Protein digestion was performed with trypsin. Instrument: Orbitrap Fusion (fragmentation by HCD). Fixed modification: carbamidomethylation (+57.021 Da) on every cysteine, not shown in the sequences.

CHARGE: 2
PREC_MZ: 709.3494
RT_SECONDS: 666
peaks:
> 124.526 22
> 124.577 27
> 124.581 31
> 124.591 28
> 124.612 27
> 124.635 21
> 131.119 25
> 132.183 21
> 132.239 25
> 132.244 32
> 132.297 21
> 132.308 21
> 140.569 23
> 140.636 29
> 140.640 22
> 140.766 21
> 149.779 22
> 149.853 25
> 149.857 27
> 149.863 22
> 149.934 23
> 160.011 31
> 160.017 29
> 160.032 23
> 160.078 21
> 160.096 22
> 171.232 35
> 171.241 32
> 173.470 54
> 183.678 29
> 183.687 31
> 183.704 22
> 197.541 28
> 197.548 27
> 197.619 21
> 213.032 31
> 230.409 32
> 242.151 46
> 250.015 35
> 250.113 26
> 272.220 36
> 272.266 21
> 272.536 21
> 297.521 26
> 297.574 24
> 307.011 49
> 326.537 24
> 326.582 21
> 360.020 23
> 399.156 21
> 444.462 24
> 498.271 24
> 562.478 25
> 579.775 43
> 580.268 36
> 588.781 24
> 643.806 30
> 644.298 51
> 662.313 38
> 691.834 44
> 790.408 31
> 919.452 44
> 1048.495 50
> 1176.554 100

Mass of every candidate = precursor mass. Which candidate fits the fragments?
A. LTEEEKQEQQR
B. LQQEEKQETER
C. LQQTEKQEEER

B

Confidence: 0.99
Fragment ions: b2 242.15; y9-H2O^2 579.78; y9-NH3^2 580.27; y9^2 588.78; y10-H2O^2 643.81; y5-H2O 644.30; y5 662.31; y6 790.41; y7 919.45; y8 1048.50; y9 1176.55